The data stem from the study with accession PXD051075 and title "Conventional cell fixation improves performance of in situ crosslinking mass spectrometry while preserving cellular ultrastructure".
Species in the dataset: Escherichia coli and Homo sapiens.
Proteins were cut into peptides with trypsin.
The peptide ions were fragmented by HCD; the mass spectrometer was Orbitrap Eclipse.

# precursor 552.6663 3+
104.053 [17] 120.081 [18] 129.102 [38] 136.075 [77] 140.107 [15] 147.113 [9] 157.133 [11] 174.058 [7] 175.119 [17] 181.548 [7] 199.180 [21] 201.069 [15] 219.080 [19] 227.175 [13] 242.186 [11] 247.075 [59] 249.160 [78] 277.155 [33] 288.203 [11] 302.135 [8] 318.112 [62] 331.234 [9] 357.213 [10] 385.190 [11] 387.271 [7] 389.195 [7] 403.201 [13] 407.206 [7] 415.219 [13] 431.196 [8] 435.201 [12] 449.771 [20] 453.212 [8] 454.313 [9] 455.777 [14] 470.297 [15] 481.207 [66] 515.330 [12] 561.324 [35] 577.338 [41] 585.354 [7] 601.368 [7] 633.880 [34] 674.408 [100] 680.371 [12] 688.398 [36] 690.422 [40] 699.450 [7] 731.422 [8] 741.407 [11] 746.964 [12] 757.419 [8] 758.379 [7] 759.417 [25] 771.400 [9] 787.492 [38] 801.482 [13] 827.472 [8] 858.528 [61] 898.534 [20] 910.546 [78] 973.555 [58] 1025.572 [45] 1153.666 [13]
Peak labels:
175.119: y1 +R
288.203: y2 +I
387.271: y3 +V
515.330: y4 +Q
699.450: y5 +K[+56.0262]
910.546: y7 +PN
455.777: y7++
1025.572: y8 +D
1153.666: y9 +K
577.338: y9++
633.880: y10++ +L
690.422: y11++ +I
746.964: y12++ +L
277.155: b2 +YL
249.160: a2
357.213: internal LKD
470.297: internal ILKD
136.075: immonium Y
Suggested sequence: YLILKDPNK[+56.0262]QVIR, fairly confident, 90%
PTMs: propionylation on K9; Molecular formula: C77H130N20O20; Monoisotopic mass: 1654.9770 Da; Intensity explained: 36%; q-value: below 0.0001; Observed mass: 1654.977 Da